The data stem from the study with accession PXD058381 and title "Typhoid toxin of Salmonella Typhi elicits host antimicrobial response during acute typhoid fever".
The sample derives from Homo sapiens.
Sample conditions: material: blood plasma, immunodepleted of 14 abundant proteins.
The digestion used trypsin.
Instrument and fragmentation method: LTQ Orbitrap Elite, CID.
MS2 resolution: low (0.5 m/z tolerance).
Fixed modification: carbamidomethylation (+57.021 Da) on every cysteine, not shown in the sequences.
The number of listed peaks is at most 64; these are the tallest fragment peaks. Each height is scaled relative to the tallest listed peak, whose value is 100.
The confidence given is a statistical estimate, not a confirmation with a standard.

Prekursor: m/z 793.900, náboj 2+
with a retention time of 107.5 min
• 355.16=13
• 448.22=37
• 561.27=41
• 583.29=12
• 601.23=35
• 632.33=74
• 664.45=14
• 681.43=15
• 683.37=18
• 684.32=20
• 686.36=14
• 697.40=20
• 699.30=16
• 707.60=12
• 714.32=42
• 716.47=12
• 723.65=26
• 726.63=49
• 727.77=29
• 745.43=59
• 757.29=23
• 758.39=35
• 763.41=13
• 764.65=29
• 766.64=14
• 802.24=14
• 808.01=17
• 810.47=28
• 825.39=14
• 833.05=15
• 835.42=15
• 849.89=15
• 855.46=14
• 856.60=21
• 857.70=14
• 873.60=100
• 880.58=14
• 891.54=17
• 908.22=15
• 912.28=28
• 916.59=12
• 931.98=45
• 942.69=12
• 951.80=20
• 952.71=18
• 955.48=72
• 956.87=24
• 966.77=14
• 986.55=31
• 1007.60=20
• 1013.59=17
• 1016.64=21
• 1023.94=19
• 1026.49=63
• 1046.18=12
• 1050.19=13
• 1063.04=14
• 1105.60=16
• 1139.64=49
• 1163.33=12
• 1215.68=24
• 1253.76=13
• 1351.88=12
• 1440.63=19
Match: [Formyl]-ITENDIQIALDDAK - 0.85
Formula: C67H111N17O27
Intensity explained: 47%
From protein: Apolipoprotein B-100 (APOB, P04114)
Organism: Homo sapiens
Order not fixed by the main ion series: T2-E3, N4-D5, D11-A13
Explained peaks:
• 355.16=13 = none
• 448.22=37 = y4
• 561.27=41 = y5
• 583.29=12 = b5-H2O
• 601.23=35 = b5
• 632.33=74 = y6
• 664.45=14 = none
• 681.43=15 = none
• 683.37=18 = none
• 684.32=20 = none
• 686.36=14 = a6
• 697.40=20 = b6-NH3
• 699.30=16 = none
• 707.60=12 = none
• 714.32=42 = b6
• 716.47=12 = none
• 723.65=26 = y13++
• 726.63=49 = none
• 727.77=29 = none
• 745.43=59 = y7
• 757.29=23 = none
• 758.39=35 = none
• 763.41=13 = none
• 764.65=29 = none
• 766.64=14 = none
• 802.24=14 = none
• 808.01=17 = none
• 810.47=28 = none
• 825.39=14 = b7-NH3
• 833.05=15 = none
• 835.42=15 = none
• 849.89=15 = none
• 855.46=14 = y8-H2O
• 856.60=21 = none
• 857.70=14 = none
• 873.60=100 = y8
• 880.58=14 = none
• 891.54=17 = none
• 908.22=15 = none
• 912.28=28 = none
• 916.59=12 = none
• 931.98=45 = none
• 942.69=12 = none
• 951.80=20 = none
• 952.71=18 = none
• 955.48=72 = b8
• 956.87=24 = none
• 966.77=14 = none
• 986.55=31 = y9
• 1007.60=20 = none
• 1013.59=17 = none
• 1016.64=21 = none
• 1023.94=19 = none
• 1026.49=63 = b9
• 1046.18=12 = none
• 1050.19=13 = none
• 1063.04=14 = none
• 1105.60=16 = none
• 1139.64=49 = b10
• 1163.33=12 = none
• 1215.68=24 = y11
• 1253.76=13 = none
• 1351.88=12 = none
• 1440.63=19 = b13